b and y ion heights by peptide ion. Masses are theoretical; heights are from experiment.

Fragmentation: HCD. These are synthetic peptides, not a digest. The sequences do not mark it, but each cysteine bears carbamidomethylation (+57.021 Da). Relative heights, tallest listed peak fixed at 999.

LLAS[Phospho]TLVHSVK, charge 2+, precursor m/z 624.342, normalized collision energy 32
[147.11 340] "y1";[227.18 999] "b2";[246.18 60] "y2";[298.21 140] "b3";[333.21 340] "y3";[470.27 599] "y4";[475.74 70] "y8++";[511.26 90] "y9++"
[567.80 350] "y10++";[569.34 350] "y5";[682.42 260] "y6";[778.41 60] "b7";[783.47 220] "y7";[915.47 50] "b8";[950.47 210] "y8";[1021.51 290] "y9"
[1134.59 80] "y10"

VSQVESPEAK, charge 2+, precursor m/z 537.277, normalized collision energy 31
[147.11 80] "y1";[187.11 210] "b2";[218.15 200] "y2";[315.17 250] "b3";[330.66 10] "y6++";[347.19 30] "y3";[414.23 80] "b4";[444.25 480] "y4"
[487.74 100] "y9++";[531.28 509] "y5";[660.32 869] "y6";[759.39 999] "y7";[887.45 240] "y8";[974.48 380] "y9"

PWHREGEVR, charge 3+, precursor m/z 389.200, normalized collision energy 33
[175.12 210] "y1";[274.19 440] "y2";[284.14 40] "b2";[373.20 80] "y6++";[441.73 689] "y7++";[460.25 70] "y4";[534.77 999] "y8++";[589.29 90] "y5"

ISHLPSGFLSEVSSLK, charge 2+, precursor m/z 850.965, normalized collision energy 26
[147.11 20] "y1";[338.18 450] "b3";[434.26 20] "y4";[451.27 420] "b4";[625.83 10] "y12++";[682.38 20] "y13++";[749.40 10] "y7";[750.91 150] "y14++"
[794.42 50] "y15++";[839.44 20] "b8";[862.49 20] "y8";[1066.58 20] "y10";[1153.61 30] "y11";[1168.60 10] "b11";[1250.66 999] "y12";[1363.75 100] "y13"

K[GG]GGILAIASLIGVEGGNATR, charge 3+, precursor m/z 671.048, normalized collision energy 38
[175.12 100] "y1";[276.17 40] "y2";[300.17 10] "b2";[327.70 40] "b6++";[347.20 30] "y3";[357.19 20] "b3";[384.24 130] "b7++";[419.76 100] "b8++"
[461.25 30] "y4";[463.28 40] "b9++";[470.27 70] "b4";[518.27 90] "y5";[575.29 539] "y6";[583.36 110] "b5";[654.39 689] "b6";[704.33 450] "y7"
[767.48 220] "b7";[803.40 200] "y8";[838.51 70] "b8";[860.42 999] "y9";[925.55 150] "b9";[973.51 320] "y10";[1038.63 90] "b10";[1086.59 30] "y11"
[1173.62 40] "y12";[1208.74 10] "b12";[1244.66 20] "y13"

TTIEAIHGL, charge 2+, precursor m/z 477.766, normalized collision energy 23
[189.12 20] "y2";[203.10 549] "b2";[316.19 30] "b3";[326.18 160] "y3";[376.72 240] "y7++";[412.22 10] "b8++";[427.24 70] "y8++";[439.27 60] "y4"
[445.23 30] "b4";[510.30 230] "y5";[516.27 10] "b5";[639.35 589] "y6";[752.43 999] "y7";[766.41 20] "b7";[853.48 70] "y8"

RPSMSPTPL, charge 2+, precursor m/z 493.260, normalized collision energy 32
[132.10 10] "y1";[229.15 999] "y2";[472.23 30] "b4";[559.27 150] "b5";[757.37 609] "b7"

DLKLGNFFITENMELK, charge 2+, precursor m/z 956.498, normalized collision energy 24
[147.11 86] "y1";[229.12 64] "b2";[260.20 258] "y2";[357.21 236] "b3";[470.30 516] "b4";[520.28 64] "y4";[527.32 204] "b5";[634.32 150] "y5"
[641.36 75] "b6";[696.86 64] "b12++";[763.37 140] "y6";[788.43 150] "b7";[826.90 86] "b14++";[842.44 859] "y14++";[864.41 473] "y7";[898.98 999] "y15++"
[935.50 140] "b8";[977.50 322] "y8";[1048.58 193] "b9";[1124.57 451] "y9";[1271.63 344] "y10";[1385.68 236] "y11";[1392.72 54] "b12";[1442.70 892] "y12"
[1523.76 75] "b13";[1555.78 644] "y13";[1652.80 172] "b14";[1765.88 118] "b15"

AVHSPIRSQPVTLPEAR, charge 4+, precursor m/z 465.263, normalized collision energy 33
[171.11 10] "b2";[175.12 130] "y1";[236.63 450] "y4++";[246.16 320] "y2";[308.17 190] "b3";[326.18 40] "b9+++";[375.20 190] "y3";[395.20 110] "b4"
[424.74 20] "b8++";[425.24 50] "b12+++";[472.25 999] "y4";[488.77 769] "b9++";[537.30 130] "b10++";[538.30 30] "b15+++";[585.34 80] "y5";[586.83 140] "b11++"
[637.35 90] "b12++";[686.38 260] "y6";[976.53 90] "b9"

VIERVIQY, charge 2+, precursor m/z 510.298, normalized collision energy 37
[182.08 549] "y1";[213.16 210] "b2";[249.66 60] "b4++";[299.19 30] "b5++";[310.14 70] "y2";[498.30 679] "b4";[597.37 519] "b5";[678.39 130] "y5"
[710.46 519] "b6";[807.44 999] "y6";[838.51 280] "b7";[920.52 360] "y7"

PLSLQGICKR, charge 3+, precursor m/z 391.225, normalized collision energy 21
[175.12 30] "y1";[211.14 120] "b2";[232.13 30] "y3++";[288.67 10] "y4++";[298.18 30] "b3";[303.21 20] "y2";[317.18 40] "y5++";[381.21 80] "y6++"
[411.26 30] "b4";[437.75 70] "y7++";[463.24 200] "y3";[481.27 999] "y8++";[537.81 659] "y9++";[539.32 10] "b5";[576.33 30] "y4";[596.34 50] "b6"
[633.35 190] "y5";[761.41 60] "y6"

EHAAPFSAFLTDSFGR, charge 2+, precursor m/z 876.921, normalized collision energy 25
[175.12 10] "y1";[232.14 40] "y2";[267.11 539] "b2";[338.15 579] "b3";[379.21 10] "y3";[409.18 869] "b4";[466.24 120] "y4";[506.24 20] "b5"
[581.27 40] "y5";[653.30 30] "b6";[672.83 60] "y12++";[682.32 80] "y6";[708.35 50] "y13++";[740.34 20] "b7";[795.40 70] "y7";[811.37 50] "b8"
[812.40 90] "y15++";[942.47 90] "y8";[958.44 30] "b9";[1013.51 80] "y9";[1071.53 30] "b10";[1100.54 90] "y10";[1247.61 40] "y11";[1287.60 30] "b12"
[1344.66 999] "y12";[1415.70 230] "y13";[1486.73 250] "y14"